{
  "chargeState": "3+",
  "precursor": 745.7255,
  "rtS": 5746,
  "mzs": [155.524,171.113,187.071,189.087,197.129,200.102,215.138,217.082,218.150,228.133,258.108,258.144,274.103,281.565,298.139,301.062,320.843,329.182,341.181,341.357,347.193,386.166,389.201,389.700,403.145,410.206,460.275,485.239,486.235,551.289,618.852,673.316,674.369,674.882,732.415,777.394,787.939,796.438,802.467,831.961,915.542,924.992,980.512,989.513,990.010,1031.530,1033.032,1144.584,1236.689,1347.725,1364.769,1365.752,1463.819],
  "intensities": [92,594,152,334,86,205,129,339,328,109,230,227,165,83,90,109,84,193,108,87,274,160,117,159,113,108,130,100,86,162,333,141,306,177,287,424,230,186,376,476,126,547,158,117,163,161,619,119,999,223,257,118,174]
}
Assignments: 218.15 y2 +AK, 347.19 y3 +E, 460.28 y4 +I, 802.47 y8, 915.54 y9 +I, 1236.69 y12 +PSH, 618.85 y12²⁺, 1463.82 y14 +VQ, 732.42 y14²⁺, 796.44 y15²⁺ +Q, 831.96 y16²⁺ +A, 924.99 y18²⁺ +GE, 989.51 y19²⁺ +E, 1033.03 y20²⁺ +S, 171.11 b2 +AV, 258.14 b3 +S, 329.18 y3-H2O, 1347.73 y13-NH3, 674.37 y13-NH3²⁺, 787.94 y15-NH3²⁺, 980.51 y19-H2O²⁺, 187.07 internal EG, 189.09 internal SE-CO, 200.10 internal AQ, 217.08 internal SE, 228.13 internal QV, 258.11 internal GEA, 274.10 internal SEG, 386.17 internal GEAQ, 403.15 internal SEGE, 990.01 y19²⁺ 13C
Likeliest peptide: AVSEGEAQVQPSHISAALIEAK, probability 0.99
Share of listed intensity explained: 75%; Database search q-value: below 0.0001; From protein: Chaperone protein ClpB (clpB, O67588); Location: 240-261; Residues whose order the peaks leave open: A1-V2, G5-E6, V9-Q10, P11-H13, S15-L18, A21-K22

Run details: Sample species: Aquifex aeolicus. Sample conditions: strain: VF5; material: cells; medium: SME mineral medium with H2/CO2 and thiosulfate; time: late exponential phase; extract: soluble fraction. Protease: trypsin. The spectra come from Q Exactive, and fragmentation was by HCD.